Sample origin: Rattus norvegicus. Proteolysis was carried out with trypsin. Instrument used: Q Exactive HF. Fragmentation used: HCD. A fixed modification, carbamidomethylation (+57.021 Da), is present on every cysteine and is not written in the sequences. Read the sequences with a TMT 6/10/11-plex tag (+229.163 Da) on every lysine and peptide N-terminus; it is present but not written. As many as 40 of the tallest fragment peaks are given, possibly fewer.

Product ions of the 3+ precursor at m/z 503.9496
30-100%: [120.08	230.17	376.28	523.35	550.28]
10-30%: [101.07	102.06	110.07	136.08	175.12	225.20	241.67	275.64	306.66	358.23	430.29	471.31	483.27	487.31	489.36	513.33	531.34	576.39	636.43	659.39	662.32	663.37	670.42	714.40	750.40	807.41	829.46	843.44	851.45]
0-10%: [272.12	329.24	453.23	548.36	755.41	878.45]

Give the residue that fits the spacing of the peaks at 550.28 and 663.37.
Between the peaks lies a gap of 113.09, matching leucine or isoleucine (L/I), for which the residue mass is 113.08.

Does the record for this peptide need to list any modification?
No, none.

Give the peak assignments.
175.12 is y1 | 453.23 is y3 | 550.28 is y4 | 275.64 is y4²⁺ | 663.37 is y5 | 750.40 is y6 | 851.45 is y7 | 329.24 is b1 | 430.29 is b2 | 531.34 is b3 | 659.39 is b4 | 513.33 is b3-H2O | 829.46 is b6-H2O | 755.41 is precursor²⁺ | 101.07 is imm. Q | 120.08 is imm. F | 230.17 is whole tag

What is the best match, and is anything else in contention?
VTTQTSLPMFR (0.99)